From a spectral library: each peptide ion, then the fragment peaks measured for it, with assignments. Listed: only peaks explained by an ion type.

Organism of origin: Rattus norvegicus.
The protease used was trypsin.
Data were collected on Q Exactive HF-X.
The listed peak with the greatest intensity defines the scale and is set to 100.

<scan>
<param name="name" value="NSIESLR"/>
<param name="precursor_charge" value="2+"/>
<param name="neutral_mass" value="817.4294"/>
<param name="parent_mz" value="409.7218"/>
<mzs>202.080 217.080 271.180 288.200 297.160 298.140 309.190 315.170 358.210 375.230 486.270 487.260 504.280 600.340 617.360 686.380 704.400</mzs>
<intensities>17 3 7 8 7 2 2 7 5 45 20 6 100 3 48 3 19</intensities>
<assignment>"b2" "internal ES" "y2-NH3" "y2" "b3-H2O" "b3-NH3" "y5++" "b3" "y3-NH3" "y3" "y4-H2O" "y4-NH3" "y4" "y5-NH3" "y5" "y6-H2O" "y6"</assignment>
</scan>
Confidence: 99%

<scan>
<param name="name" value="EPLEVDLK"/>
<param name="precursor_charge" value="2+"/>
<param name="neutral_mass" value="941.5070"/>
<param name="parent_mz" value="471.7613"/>
<mzs>209.090 215.100 260.200 322.180 375.220 451.220 457.230 474.290 585.320 603.330 716.420</mzs>
<intensities>64 6 100 8 44 8 14 41 23 49 32</intensities>
<assignment>"b2-H2O" "internal VD" "y2" "b3-H2O" "y3" "b4-H2O" "internal LEVD" "y4" "y5-H2O" "y5" "y6"</assignment>
</scan>
Confidence: 99%

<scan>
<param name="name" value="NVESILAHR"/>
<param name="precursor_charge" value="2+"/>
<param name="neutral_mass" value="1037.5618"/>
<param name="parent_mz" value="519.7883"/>
<mzs>214.120 229.120 295.150 312.180 326.130 343.160 366.190 383.220 404.230 412.180 413.230 430.200 496.300 609.380 679.380 696.420 807.450 808.430 825.460 924.520</mzs>
<intensities>36 5 6 12 5 11 5 26 4 8 3 6 35 16 3 66 10 5 100 3</intensities>
<assignment>"b2" "internal VE" "y2-NH3" "y2" "b3-NH3" "b3" "y3-NH3" "y3" "y7-H2O++" "b4-H2O" "y7++" "b4" "y4" "y5" "y6-NH3" "y6" "y7-H2O" "y7-NH3" "y7" "y8"</assignment>
</scan>
Confidence: 99%

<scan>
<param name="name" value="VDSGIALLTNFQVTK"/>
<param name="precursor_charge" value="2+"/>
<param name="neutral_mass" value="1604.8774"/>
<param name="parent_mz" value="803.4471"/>
<mzs>215.100 216.100 230.150 242.150 248.160 260.090 298.210 311.170 329.180 341.140 347.230 359.160 373.170 390.180 458.260 472.240 475.290 525.270 543.280 622.360 656.360 736.400 837.450 932.520 950.530 1063.610 1134.650 1247.720 1391.790</mzs>
<intensities>32 14 19 13 33 26 7 17 35 42 24 30 43 17 14 12 24 9 20 26 10 35 83 8 91 59 100 8 7</intensities>
<assignment>"b2" "internal TN" "y2-H2O" "internal GIA" "y2" "internal DSG" "internal IAL" "internal LTN-H2O" "internal LTN" "b4-H2O" "y3" "b4" "internal DSGI" "internal NFQ" "y4-NH3" "b5" "y4" "b6-H2O" "b6" "y5" "b7" "y6" "y7" "y8-H2O" "y8" "y9" "y10" "y11" "y13"</assignment>
</scan>
Confidence: 99%

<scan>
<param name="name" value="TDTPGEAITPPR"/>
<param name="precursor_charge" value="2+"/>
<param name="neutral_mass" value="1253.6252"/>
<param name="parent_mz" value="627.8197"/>
<mzs>217.080 238.120 256.130 258.110 272.170 318.130 352.200 355.160 369.220 385.170 460.250 469.260 470.270 510.780 519.790 569.290 583.240 583.350 654.390 783.440 840.460 868.390 937.510 1038.560</mzs>
<intensities>66 7 7 6 18 12 13 33 68 8 5 55 59 17 12 8 7 43 56 28 57 5 100 7</intensities>
<assignment>"b2" "internal TPG-H2O" "internal TPG" "internal GEA" "y2" "b3" "y3-NH3" "internal PGEA" "y3" "internal TPGE" "y9-H2O++" "y9++" "y4" "y10-H2O++" "y10++" "internal PGEAIT" "b6-H2O" "y5" "y6" "y7" "y8" "b9-H2O" "y9" "y10"</assignment>
</scan>
Confidence: 99%

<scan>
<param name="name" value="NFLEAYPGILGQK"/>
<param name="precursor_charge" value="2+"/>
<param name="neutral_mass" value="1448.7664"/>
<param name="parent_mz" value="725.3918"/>
<mzs>234.120 245.090 257.160 258.140 261.160 262.120 275.170 299.170 314.170 332.190 357.190 358.170 375.200 381.250 390.200 431.230 438.270 445.280 487.220 504.250 558.360 566.330 575.280 615.380 695.420 712.440 875.500 946.540 1057.570 1075.580 1188.660</mzs>
<intensities>92 5 2 4 4 42 4 3 13 21 11 8 38 9 3 2 3 28 4 5 5 9 2 7 5 100 23 22 6 22 12</intensities>
<assignment>"a2" "b2-NH3" "y2-H2O" "y2-NH3" "internal FL" "b2" "y2" "internal LGQ" "internal LEA" "y3" "b3-H2O" "b3-NH3" "b3" "internal PGIL" "internal FLE" "internal YPGI" "internal PGILG" "y4" "b4-NH3" "b4" "y5" "internal PGILGQ" "b5" "y6" "y7-NH3" "y7" "y8" "y9" "y10-H2O" "y10" "y11"</assignment>
</scan>
Confidence: 99%